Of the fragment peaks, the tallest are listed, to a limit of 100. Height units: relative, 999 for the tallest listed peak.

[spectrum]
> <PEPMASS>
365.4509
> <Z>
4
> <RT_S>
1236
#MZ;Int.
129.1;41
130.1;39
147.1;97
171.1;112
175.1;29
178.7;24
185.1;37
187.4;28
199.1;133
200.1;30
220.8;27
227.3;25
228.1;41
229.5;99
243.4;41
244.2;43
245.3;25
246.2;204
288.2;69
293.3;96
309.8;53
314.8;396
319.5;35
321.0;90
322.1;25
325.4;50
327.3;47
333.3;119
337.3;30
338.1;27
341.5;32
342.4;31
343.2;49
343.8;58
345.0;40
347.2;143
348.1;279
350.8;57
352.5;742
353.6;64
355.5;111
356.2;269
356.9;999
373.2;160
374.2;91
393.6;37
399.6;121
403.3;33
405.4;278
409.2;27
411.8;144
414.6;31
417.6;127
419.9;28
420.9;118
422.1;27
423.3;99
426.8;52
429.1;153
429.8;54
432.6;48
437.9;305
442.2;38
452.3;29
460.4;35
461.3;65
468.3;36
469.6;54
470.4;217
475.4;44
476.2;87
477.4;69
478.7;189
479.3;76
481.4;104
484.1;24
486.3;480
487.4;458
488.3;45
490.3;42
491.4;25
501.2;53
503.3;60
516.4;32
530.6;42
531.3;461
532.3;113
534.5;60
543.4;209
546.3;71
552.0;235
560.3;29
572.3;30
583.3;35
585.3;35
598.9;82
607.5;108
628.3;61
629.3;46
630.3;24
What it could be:
1. KDELVKEENQVK, probability 0.99
Chemical formula: C62H107N17O23
Calculated mass: 1457.7726 Da
Explained intensity: 18%
Measured neutral mass: 1457.774 Da
Ions assigned:
| m/z | ion |
|---|---|
| 147.1 | y1 |
| 246.2 | y2 |
| 437.9 | y7++ |
| 373.2 | b3 |
| 585.3 | b5 |
| 293.3 | b5++ |
| 543.4 | b9++ |
| 607.5 | b10++ |
| 356.2 | y3-H2O or b3-NH3 |
| 486.3 | b4 or b8++ |

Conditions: Proteolysis was carried out with trypsin. Instrument: LTQ Orbitrap Velos (fragmentation by CID). Low-resolution MS/MS; allow 0.5 m/z on fragment masses.